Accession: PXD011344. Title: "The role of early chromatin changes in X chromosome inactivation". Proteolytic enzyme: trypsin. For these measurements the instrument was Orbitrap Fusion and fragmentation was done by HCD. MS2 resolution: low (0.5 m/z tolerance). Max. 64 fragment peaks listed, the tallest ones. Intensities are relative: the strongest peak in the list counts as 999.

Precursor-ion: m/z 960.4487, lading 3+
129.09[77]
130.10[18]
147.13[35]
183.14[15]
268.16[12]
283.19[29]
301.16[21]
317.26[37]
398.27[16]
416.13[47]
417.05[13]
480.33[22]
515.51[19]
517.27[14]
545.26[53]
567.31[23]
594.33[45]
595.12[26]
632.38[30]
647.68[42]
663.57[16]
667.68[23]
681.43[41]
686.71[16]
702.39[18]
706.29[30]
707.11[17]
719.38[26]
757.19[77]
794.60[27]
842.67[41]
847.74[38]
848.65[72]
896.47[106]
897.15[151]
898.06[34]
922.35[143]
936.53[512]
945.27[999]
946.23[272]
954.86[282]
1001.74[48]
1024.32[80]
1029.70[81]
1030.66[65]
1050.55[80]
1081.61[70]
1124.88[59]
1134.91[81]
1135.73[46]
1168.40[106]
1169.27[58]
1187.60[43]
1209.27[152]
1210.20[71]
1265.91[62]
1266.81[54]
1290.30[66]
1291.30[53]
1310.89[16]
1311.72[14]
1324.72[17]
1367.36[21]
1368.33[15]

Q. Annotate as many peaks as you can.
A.
* 147.13 = y1+ +K
* 317.26 = y3+ +GL
* 480.33 = y4+ +Y
* 567.31 = y5+ +S
* 681.43 = y7+ +GG
* 794.60 = y8+ +L
* 1050.55 = y11+ +GQA
* 1187.60 = y12+ +H
* 594.33 = y12++
* 1324.72 = y13+ +H
* 706.29 = y14++ +S
* 896.47 = y17++ +PPW
* 945.27 = y18++ +P
* 1024.32 = y20++ +SA
* 1124.88 = y22++ +SN
* 1290.30 = y25++ +DES
* 922.35 = y27+++ +GK
* 301.16 = b3+ +DGK
* 416.13 = b4+ +D
* 545.26 = b5+ +E
* 632.38 = b6+ +S
* 719.38 = b7+ +S
* 1367.36 = b27++
* 129.09 = y1-H2O+
* 283.19 = b3-H2O+
* 1168.40 = y23++ or b12-NH3+
* 954.86 = p-H2O+++
* 417.05 = b4+ M+1

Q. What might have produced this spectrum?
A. DGKDESSNSAPPPWSHHGQALGGSYGLK
Confidence in the match: high